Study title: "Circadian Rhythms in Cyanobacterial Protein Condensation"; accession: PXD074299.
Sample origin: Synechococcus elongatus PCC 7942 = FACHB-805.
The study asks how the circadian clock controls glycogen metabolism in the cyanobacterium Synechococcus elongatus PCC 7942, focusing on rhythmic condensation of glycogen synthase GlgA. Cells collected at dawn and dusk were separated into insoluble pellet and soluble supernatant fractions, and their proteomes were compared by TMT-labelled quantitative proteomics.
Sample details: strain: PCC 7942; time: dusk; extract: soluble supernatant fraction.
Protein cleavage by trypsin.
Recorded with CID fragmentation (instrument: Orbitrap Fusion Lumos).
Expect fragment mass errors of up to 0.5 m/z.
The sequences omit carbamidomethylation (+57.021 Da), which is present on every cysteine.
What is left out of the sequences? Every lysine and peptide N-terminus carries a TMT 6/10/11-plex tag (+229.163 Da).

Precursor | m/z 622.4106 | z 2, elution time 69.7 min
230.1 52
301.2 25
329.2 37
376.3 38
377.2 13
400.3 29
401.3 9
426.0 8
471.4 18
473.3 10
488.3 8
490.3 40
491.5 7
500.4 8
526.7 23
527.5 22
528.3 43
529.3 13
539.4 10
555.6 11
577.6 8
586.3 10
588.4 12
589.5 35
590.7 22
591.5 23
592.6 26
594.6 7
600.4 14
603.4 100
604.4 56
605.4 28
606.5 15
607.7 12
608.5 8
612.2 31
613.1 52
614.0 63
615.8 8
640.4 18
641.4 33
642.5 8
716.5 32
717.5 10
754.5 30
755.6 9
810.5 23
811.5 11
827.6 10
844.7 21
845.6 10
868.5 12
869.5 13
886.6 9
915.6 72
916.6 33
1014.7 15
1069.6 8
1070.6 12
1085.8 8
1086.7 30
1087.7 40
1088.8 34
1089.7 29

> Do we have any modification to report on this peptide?
Modifications to report: none.

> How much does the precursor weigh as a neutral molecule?
1242.807 Da, found by subtracting 1.00728 from the m/z and multiplying the difference by 2.

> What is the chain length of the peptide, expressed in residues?
Number of residues: 7.

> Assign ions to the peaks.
{"y3": 603.4, "y6": 915.6, "p-H2O(2+)": 613.1, "b3": 528.3, "y2": 490.3, "y1": 376.3, "b1": 329.2, "y6+i": 916.6, "b4": 641.4, "y4": 716.5, "b5": 754.5, "b2": 400.3, "a1": 301.2, "y5": 844.7, "b3+i": 529.3, "y1+i": 377.2, "b6": 868.5, "y2-NH3": 473.3, "y5+i": 845.6, "y4+i": 717.5, "b5+i": 755.6, "b2+i": 401.3, "a3": 500.4, "b4+i": 642.5, "y2+i": 491.5}

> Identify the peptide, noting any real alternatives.
  VAQILNK (0.99)